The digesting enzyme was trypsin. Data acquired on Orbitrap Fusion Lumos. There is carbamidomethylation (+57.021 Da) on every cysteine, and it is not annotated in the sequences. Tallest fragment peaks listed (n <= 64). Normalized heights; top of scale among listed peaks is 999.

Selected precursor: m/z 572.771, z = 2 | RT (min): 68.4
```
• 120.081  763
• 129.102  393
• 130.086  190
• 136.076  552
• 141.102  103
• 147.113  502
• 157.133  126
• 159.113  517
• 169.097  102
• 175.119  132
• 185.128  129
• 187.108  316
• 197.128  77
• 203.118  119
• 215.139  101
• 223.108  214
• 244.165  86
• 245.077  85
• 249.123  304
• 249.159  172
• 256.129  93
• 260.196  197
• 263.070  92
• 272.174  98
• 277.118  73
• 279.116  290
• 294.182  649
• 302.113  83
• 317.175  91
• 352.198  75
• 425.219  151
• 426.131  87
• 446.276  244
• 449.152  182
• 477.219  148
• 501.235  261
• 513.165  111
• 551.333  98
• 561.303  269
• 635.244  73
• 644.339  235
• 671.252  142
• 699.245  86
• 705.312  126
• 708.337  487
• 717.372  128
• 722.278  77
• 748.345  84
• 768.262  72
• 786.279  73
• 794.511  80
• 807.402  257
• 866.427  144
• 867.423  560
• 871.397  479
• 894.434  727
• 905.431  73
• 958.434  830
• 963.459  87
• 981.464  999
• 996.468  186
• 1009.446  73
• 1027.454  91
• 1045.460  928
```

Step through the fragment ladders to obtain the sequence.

The uncharged mass of the precursor at m/z 572.771 (2+) is 1143.527 Da.

y series, C-terminal end first, starting from the mass of water plus a proton (19.018):
y1 147.113: +128.095 = K
y2 260.196: +113.083 = L/I
y3 446.276: +186.080 = W
y4 561.303: +115.027 = D
y5 708.337: +147.034 = M(+15.99)
y6 871.397: +163.060 = Y
y7 958.434: +87.037 = S
y8 1045.460: +87.026 = S
Delta (MH+ - last y): 99.07 = V

Match: VSSYM(ox)DWIK, calculated mass 1143.527 Da. The steps do not tell L from I, so the letters chosen there are not shown by the ladders.

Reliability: 0.99
Labelled peaks: y1-18 (129.102), y1-17 (130.086), imm Y (136.076), y1 (147.113), a2 (159.113), b2-18 (169.097), b2 (187.108), b3-18 (256.129), y2 (260.196), internal YM(ox)D (426.131), y3 (446.276), internal SYM(ox)D (513.165), y4 (561.303), y5-64 (644.339), y5 (708.337), y6-64 (807.402), y6 (871.397), y7-64 (894.434), y7 (958.434), y8-64 (981.464), y8-18 (1027.454), y8 (1045.460)